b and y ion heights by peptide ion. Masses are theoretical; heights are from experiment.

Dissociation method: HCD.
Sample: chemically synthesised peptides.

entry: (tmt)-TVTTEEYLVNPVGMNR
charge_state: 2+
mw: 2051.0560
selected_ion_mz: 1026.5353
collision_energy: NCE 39
mz: [175.1190,331.2179,430.2863,477.2238,531.3340,576.2922,632.3817,673.3450,761.4243,787.3879,886.4564,890.4669,999.5404,1053.5302,1162.6038,1166.6143,1265.6826,1291.6464,1420.6890,1521.7366,1622.7843]
intensity: [31,100,52,17,24,12,18,64,38,26,24,70,27,66,31,46,23,19,22,24,35]
ion: ["y1","b1","b2","y4","b3","y5","b4","y6","b5","y7","y8","b6","y9","b7","y10","b8","b9","y11","y12","y13","y14"]

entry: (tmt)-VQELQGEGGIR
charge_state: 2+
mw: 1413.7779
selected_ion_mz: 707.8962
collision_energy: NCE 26
mz: [175.1190,329.2386,402.2459,457.2972,586.3398,588.3100,716.3686,827.4824,829.4526,884.5039,958.4952,1013.5465,1070.5680,1086.5538,1127.5895,1240.6735]
intensity: [45,77,89,23,51,25,25,40,44,8,23,79,14,100,34,33]
ion: ["y1","b1","y4","b2","b3","y6","y7","b5","y8","b6","y9","b7","b8","y10","b9","b10"]

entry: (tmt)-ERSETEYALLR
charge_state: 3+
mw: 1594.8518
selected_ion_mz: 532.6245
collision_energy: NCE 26
mz: [175.1190,258.1606,288.2030,301.6766,366.1979,401.2871,416.7217,472.3242,481.2430,562.7747,598.2933,635.3875,654.8353,711.3773,764.4301,865.4778,1195.5792,1308.6633]
intensity: [59,8,3,5,41,9,5,22,32,14,40,35,100,55,16,21,6,5]
ion: ["y1","b2 2+","y2","b3 2+","b4 2+","y3","b5 2+","y4","b6 2+","b7 2+","b8 2+","y5","b9 2+","b10 2+","y6","y7","b8","b9"]

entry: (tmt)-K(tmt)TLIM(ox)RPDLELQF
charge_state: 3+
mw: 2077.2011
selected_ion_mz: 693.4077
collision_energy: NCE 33
mz: [166.0863,294.1448,294.2177,344.7415,401.2836,457.8256,531.3433,587.4281,609.3939,715.4337,771.9757,836.4970,893.0391,957.0684]
intensity: [89,37,21,21,42,21,11,11,11,26,11,100,63,26]
ion: ["y1","y2","b1 2+","b2 2+","b3 2+","b4 2+","b5 2+","b1","b6 2+","b8 2+","b9 2+","b10 2+","b11 2+","b12 2+"]

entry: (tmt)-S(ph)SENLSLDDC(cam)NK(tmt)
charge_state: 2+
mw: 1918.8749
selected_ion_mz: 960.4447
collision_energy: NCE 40
mz: [376.2757,397.1686,484.2006,490.3187,613.2432,650.3493,727.2861,765.3763,880.4032,993.4872,1080.5193,1193.6034,1307.6462]
intensity: [100,24,4,38,6,96,13,59,34,20,31,8,7]
ion: ["y1","b1","b2","y2","b3","y3","b4","y4","y5","y6","y7","y8","y9"]